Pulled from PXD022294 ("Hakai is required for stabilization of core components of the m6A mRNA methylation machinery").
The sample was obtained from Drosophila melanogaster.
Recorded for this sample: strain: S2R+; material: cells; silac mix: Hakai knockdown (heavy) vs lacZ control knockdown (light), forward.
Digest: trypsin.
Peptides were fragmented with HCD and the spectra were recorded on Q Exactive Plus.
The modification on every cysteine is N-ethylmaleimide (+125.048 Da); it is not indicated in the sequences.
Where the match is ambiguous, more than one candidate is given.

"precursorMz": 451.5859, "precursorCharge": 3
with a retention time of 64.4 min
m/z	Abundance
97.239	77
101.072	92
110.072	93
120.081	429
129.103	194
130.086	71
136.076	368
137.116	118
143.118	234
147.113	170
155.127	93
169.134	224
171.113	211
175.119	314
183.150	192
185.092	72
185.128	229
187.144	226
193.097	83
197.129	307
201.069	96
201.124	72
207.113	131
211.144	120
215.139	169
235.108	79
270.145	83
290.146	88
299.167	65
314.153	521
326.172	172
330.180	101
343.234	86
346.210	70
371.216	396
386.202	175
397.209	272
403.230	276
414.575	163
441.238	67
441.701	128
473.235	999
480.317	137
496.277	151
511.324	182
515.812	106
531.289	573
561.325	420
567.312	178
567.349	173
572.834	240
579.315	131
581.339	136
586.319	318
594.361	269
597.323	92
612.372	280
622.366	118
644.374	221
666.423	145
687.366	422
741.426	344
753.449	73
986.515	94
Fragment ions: 473.235: y4 | 687.366: y6 | 586.319: y5 | 397.209: internal APVE | 143.118: a2 | 185.128: y1 | 171.113: b2 | 567.312: b6 | 386.202: y3 | 326.172: internal PVE | 496.277: b5 | 986.515: y9 | 597.323: internal PVEAVT | 185.092: y3-NH3^2+ | 299.167: y2
Candidate: VAPVEAVTISSNR[Label:13C(6)15N(4)], firm, 99%
Mods: a heavy SILAC label on R13
Theoretical neutral mass: 1351.7335 Da
Bond coverage: 10 of 12
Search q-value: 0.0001
Protein match: DNA-binding protein modulo (mod, P13469)
Residues: 281-293
Organism: Drosophila melanogaster
Precursor neutral mass: 1351.736 Da
Order taken from the database: V1-A2, P3-V4